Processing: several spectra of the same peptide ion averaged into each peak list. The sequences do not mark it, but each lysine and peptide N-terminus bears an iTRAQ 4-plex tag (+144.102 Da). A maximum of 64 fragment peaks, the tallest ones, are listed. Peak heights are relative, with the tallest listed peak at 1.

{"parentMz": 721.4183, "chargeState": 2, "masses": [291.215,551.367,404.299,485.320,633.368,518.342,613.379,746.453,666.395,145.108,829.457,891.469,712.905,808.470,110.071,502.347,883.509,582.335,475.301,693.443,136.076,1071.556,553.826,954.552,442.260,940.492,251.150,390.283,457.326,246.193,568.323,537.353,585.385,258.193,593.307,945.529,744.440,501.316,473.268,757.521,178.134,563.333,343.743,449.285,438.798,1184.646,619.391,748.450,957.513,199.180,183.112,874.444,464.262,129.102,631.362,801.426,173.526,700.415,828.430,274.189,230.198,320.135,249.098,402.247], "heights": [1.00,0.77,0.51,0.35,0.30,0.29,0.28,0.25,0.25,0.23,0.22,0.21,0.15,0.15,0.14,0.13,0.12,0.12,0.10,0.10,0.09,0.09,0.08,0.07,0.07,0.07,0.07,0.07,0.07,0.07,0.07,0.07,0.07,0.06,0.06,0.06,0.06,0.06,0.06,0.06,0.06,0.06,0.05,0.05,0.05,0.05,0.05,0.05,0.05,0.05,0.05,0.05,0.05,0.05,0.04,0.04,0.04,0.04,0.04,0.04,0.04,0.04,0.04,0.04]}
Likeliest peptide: LLNQYDFLK
Probability: 99%
Alternative assignments: none found
Formula: C63[13C]6H108N14[15N]2O17 | Share of listed intensity explained: 57%
Ion assignments: 136.076: immonium Y | 145.108: whole tag | 230.198: a1 | 258.193: b1 | 274.189: y1-NH3 | 291.215: y1 | 404.299: y2 | 457.326: a3 | 485.320: b3 | 551.367: y3 | 585.385: a4 | 613.379: b4 | 666.395: y4 | 712.905: precursor-NH3^2 | 829.457: y5 | 874.444: b6-NH3 | 891.469: b6 | 940.492: y6-NH3 | 957.513: y6 | 1071.556: y7 | 1184.646: y8

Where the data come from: Species: Plasmodium falciparum. MS/MS fragmentation: HCD.